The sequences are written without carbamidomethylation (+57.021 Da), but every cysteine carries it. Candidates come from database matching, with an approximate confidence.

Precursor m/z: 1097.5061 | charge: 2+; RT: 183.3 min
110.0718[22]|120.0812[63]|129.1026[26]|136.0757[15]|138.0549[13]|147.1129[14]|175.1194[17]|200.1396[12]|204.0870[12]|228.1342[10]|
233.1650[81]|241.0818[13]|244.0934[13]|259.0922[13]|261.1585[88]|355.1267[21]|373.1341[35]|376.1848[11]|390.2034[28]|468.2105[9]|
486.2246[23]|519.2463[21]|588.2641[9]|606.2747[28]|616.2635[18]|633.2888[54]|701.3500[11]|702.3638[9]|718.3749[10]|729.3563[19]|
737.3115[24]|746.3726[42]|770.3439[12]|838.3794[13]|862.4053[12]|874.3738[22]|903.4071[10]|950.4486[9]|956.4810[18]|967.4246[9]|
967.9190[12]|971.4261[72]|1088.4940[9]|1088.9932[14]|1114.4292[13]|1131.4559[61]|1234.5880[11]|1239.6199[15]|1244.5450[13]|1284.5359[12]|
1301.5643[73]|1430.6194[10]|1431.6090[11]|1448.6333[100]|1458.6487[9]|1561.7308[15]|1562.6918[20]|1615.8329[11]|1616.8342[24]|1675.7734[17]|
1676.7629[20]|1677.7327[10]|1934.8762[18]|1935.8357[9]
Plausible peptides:
1) FIQ(deam)ENIFGICPHMTEDNK	very strong
Modifications: deamidation on Q3
Chemical formula: C96H144N24O31S2
Bond coverage: 15 of 17
Precursor neutral mass: 2192.998 Da
Order not shown by the fragments: F1-I2, T14-E15
What each peak is:
110.0718[22] immonium H|120.0812[63] immonium F|129.1026[26] y(1)-H2O|136.0757[15] ?|138.0549[13] ?|147.1129[14] y(1)|175.1194[17] ?|200.1396[12] internal NI-CO|204.0870[12] ?|228.1342[10] internal NI|
233.1650[81] a(2)|241.0818[13] internal Q(deam)E-H2O|244.0934[13] internal EN|259.0922[13] internal Q(deam)E|261.1585[88] b(2)|355.1267[21] internal Q(deam)EN-H2O|373.1341[35] internal Q(deam)EN|376.1848[11] y(3)|390.2034[28] b(3)|468.2105[9] ?|
486.2246[23] ?|519.2463[21] b(4)|588.2641[9] y(5)-H2O|606.2747[28] y(5)|616.2635[18] b(5)-NH3|633.2888[54] b(5)|701.3500[11] ?|702.3638[9] ?|718.3749[10] a(6)|729.3563[19] b(12)++|
737.3115[24] y(6)|746.3726[42] b(6)|770.3439[12] ?|838.3794[13] y(14)++|862.4053[12] ?|874.3738[22] y(7)|903.4071[10] ?|950.4486[9] ?|956.4810[18] ?|967.4246[9] b(16)++|
967.9190[12] b(16)++ 13C|971.4261[72] y(8)|1088.4940[9] precursor-H2O++|1088.9932[14] precursor-NH3++|1114.4292[13] y(9)-NH3|1131.4559[61] y(9)|1234.5880[11] ?|1239.6199[15] ?|1244.5450[13] y(10)|1284.5359[12] y(11)-NH3|
1301.5643[73] y(11)|1430.6194[10] y(12)-H2O|1431.6090[11] y(12)-NH3|1448.6333[100] y(12)|1458.6487[9] ?|1561.7308[15] y(13)|1562.6918[20] ?|1615.8329[11] ?|1616.8342[24] ?|1675.7734[17] y(14)|
1676.7629[20] y(14) 13C|1677.7327[10] ?|1934.8762[18] ?|1935.8357[9] ?

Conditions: Sample species: Homo sapiens. Experimental condition: material: cells; extract: HLA class I bound peptides (immunoprecipitation); fraction: SCX fraction 2. Fragmentation used: HCD.